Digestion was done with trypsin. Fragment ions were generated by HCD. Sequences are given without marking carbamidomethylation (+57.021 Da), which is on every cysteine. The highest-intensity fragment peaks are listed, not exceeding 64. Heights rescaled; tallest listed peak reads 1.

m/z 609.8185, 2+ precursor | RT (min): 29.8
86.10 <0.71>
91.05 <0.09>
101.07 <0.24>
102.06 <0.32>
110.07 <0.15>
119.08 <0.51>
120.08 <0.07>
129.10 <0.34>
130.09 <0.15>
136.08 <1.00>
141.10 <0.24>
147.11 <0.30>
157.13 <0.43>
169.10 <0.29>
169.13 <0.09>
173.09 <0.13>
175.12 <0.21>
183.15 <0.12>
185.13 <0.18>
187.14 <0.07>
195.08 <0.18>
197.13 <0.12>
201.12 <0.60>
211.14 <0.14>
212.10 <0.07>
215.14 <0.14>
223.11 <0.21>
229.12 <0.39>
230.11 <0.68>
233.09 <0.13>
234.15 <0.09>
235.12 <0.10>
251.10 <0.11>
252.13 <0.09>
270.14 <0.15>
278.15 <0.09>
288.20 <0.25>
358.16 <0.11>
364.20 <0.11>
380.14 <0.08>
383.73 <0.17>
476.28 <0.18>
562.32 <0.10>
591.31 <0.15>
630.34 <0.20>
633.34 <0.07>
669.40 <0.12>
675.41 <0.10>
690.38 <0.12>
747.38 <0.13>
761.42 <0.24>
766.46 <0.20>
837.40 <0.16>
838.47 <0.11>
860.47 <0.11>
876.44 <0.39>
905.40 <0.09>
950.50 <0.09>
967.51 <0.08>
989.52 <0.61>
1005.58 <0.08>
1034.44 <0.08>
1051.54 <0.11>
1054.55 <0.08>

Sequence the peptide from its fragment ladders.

Charge 2+ and m/z 609.8185 put the neutral mass of the precursor at 1217.622 Da.

y-ion ladder, read starting at the C-terminus, from H2O plus a proton (19.018):
y1 175.12: +156.10 = R
y2 288.20: +113.08 = L/I
y4 476.28: +188.08 = a gap that could be G + M, or S + T
y5 591.31: +115.03 = D
y6 690.38: +99.07 = V
y7 761.42: +71.04 = A
y8 876.44: +115.02 = D
y9 989.52: +113.08 = L/I
Last y ion to MH+: 229.11 = a gap that could be Q + T

Putting the steps together: [229.11 Da]LDAVD[188.08 Da]LR. This is not a full sequence. L stands for leucine or isoleucine, which have the same mass.

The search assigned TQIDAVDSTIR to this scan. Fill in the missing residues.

229.11 Da is TQ, whose residues add up to 229.106.
188.08 Da is ST, whose residues add up to 188.080.
Its calculated mass is 1217.625 Da, and the precursor gives 1217.622.

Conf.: highly likely
Interpreted peaks: 86.10 = immonium L/I | 230.11 = b(2)+ | 989.52 = y(9)+ | 876.44 = y(8)+ | 288.20 = y(2)+ | 761.42 = y(7)+ | 101.07 = immonium Q | 175.12 = y(1)+ | 476.28 = y(4)+ | 591.31 = y(5)+ | 690.38 = y(6)+ | 212.10 = b(2)-H2O+